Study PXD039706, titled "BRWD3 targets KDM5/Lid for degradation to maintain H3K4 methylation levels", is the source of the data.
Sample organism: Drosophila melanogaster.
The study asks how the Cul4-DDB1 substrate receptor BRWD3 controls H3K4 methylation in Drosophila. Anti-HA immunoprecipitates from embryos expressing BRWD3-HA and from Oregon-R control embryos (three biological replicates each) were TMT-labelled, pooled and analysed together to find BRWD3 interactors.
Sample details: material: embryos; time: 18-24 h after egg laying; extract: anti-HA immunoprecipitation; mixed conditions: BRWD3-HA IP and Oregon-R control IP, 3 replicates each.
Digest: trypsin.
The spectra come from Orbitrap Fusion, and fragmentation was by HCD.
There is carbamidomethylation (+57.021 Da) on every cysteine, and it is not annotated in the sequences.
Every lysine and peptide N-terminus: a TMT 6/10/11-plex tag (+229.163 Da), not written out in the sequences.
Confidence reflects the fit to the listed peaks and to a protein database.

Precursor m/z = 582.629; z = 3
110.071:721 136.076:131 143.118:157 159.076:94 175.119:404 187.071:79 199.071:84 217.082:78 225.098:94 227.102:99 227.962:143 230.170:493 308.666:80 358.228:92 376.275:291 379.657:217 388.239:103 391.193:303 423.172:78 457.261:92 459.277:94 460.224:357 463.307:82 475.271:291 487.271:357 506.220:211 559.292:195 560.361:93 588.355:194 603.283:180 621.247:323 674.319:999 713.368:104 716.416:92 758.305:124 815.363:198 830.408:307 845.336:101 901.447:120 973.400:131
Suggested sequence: GTSLQSQPDDQNAR [0.90]
Mods: only the fixed ones; Monoisotopic mass: 1744.8543 Da; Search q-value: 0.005; From protein: Nucleotide exchange factor Sil1 (Sil1, Q9VBV5); Taxon: Drosophila melanogaster; Residues whose order the peaks leave open: G1-T2, S6-Q7, P8-D9, D10-A13
Interpreted peaks:
110.071 721 n/a
136.076 131 n/a
143.118 157 n/a
159.076 94 n/a
175.119 404 y1
187.071 79 n/a
199.071 84 n/a
217.082 78 n/a
225.098 94 n/a
227.102 99 n/a
227.962 143 n/a
230.170 493 cleaved tag
308.666 80 n/a
358.228 92 n/a
376.275 291 n/a
379.657 217 n/a
388.239 103 b2
391.193 303 n/a
423.172 78 n/a
457.261 92 b3-H2O
459.277 94 n/a
460.224 357 n/a
463.307 82 n/a
475.271 291 b3
487.271 357 n/a
506.220 211 n/a
559.292 195 n/a
560.361 93 a4
588.355 194 b4
603.283 180 y5
621.247 323 n/a
674.319 999 n/a
713.368 104 n/a
716.416 92 b5
758.305 124 n/a
815.363 198 y7
830.408 307 n/a
845.336 101 n/a
901.447 120 n/a
973.400 131 n/a